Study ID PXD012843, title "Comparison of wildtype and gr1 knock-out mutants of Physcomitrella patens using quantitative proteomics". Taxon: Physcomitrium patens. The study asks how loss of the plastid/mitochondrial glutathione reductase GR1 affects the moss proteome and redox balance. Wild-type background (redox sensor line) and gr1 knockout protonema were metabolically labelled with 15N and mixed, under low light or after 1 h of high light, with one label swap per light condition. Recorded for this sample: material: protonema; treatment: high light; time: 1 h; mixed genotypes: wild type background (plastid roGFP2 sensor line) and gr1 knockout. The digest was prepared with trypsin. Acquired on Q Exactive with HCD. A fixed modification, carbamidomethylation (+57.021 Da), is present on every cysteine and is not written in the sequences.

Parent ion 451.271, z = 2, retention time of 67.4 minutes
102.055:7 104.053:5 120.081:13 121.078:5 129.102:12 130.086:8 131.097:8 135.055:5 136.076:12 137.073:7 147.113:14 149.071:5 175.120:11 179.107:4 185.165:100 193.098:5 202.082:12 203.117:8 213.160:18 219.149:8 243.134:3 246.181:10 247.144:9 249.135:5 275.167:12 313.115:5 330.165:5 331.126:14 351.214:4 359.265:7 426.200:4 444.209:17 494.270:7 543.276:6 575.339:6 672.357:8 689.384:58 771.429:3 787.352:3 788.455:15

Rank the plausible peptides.
LVNSELVK
Conf.: confident, 99%

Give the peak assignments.
immonium E 102.055, y1-H2O 129.102, y1-NH3 130.086, y1 147.113, a2 185.165, internal-NS 202.082, b2 213.160, internal-EL 243.134, y2 246.181, internal-NSE-H2O 313.115, internal-SEL 330.165, internal-NSE 331.126, y3 359.265, internal-NSEL 444.209, b5 543.276, y5 575.339, y6-NH3 672.357, y6 689.384, y7-NH3 771.429, y7 788.455